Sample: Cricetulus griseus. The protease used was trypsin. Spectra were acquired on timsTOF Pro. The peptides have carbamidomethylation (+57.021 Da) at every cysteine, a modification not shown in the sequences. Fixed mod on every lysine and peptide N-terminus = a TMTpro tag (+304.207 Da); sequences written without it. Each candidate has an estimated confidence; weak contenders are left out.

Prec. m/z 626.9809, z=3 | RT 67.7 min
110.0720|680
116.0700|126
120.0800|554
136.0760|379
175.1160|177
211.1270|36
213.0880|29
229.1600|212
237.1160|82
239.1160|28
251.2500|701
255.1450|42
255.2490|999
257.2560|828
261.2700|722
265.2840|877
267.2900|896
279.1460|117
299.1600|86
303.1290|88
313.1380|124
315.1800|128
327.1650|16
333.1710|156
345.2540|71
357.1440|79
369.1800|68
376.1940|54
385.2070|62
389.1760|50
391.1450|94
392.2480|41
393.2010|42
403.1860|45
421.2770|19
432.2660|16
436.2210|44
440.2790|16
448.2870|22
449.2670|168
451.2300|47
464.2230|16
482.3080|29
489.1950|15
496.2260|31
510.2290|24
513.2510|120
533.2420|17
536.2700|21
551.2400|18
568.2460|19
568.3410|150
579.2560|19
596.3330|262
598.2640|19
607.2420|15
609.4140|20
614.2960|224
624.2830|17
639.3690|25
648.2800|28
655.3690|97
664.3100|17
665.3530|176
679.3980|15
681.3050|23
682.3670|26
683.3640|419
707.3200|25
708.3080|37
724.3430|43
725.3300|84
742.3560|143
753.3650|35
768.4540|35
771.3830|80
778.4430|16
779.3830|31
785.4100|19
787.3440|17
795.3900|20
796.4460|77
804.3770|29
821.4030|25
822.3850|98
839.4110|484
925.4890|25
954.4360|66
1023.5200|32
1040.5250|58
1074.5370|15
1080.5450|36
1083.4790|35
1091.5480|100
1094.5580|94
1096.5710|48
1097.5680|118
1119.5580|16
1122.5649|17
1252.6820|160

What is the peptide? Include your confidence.
- SGFSLEDPQTHSNR (99%)

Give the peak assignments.
175.1160 y1 +R, 376.1940 y3 +SN, 513.2510 y4 +H, 614.2960 y5 +T, 742.3560 y6 +Q, 839.4110 y7 +P, 954.4360 y8 +D, 1083.4790 y9 +E, 392.2480 b1 +S, 449.2670 b2 +G, 596.3330 b3 +F, 683.3640 b4 +S, 796.4460 b5 +L, 925.4890 b6 +E, 1040.5250 b7 +D, 496.2260 y4-NH3, 724.3430 y6-H2O, 725.3300 y6-NH3, 821.4030 y7-H2O, 822.3850 y7-NH3, 533.2420 y9-H2O²⁺, 707.3200 y12-NH3²⁺, 665.3530 b4-H2O, 778.4430 b5-H2O, 1119.5580 b8-H2O, 421.2770 a2, 568.3410 a3, 655.3690 a4, 768.4540 a5, 327.1650 int. PQT, 464.2230 int. PQTH, 110.0720 immonium H, 120.0800 immonium F

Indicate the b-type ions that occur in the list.
b1, b2, b3, b4, b5, b6 and b7.

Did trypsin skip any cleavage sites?
Zero missed sites.